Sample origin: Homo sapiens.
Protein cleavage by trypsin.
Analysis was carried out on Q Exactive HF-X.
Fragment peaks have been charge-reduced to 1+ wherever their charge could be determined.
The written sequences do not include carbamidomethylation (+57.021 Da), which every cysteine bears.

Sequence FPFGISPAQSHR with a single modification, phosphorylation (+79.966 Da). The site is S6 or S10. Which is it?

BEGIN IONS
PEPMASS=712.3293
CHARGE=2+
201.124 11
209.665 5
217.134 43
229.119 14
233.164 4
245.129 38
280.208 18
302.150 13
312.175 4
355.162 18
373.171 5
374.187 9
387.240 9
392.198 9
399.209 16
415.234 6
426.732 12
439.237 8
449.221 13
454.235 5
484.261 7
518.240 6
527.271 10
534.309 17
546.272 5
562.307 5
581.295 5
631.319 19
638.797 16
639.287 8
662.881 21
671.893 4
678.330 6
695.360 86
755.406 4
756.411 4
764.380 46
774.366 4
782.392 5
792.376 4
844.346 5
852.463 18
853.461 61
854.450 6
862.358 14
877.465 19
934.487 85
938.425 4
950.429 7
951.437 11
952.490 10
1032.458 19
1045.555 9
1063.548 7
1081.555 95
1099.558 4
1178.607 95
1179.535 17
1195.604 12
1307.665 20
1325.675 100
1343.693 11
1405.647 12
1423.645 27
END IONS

S6 bears the modification, and the peptide is FPFGIS[Phospho]PAQSHR. When tested against y(3) at 399.209, y(4) at 527.271 and y(6) at 695.360, the placement at S6 holds and the placement at S10 does not.

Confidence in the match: 99%
Peaks accounted for: y(11)-H3PO4 (1178.607); y(10)-H3PO4 (1081.555); y(6) (695.360); y(9)-H3PO4 (934.487); y(7)-H3PO4 (764.380); a(2) (217.134); b(2) (245.129); y(8)-H3PO4 (877.465); y(9) (1032.458); b(6)-H3PO4 (631.319); y(10) (1179.535); a(5) (534.309); y(11)++ (638.797); y(3) (399.209); y(7) (862.358); b(4) (449.221); internal-PFG (302.150); y(4) (527.271); b(3) (392.198); b(3)-H2O (374.187); y(8)-H3PO4++ (439.237); internal-PFGI (415.234); y(6)-NH3 (678.330); y(7)-H2O (844.346); b(5) (562.307); y(2) (312.175)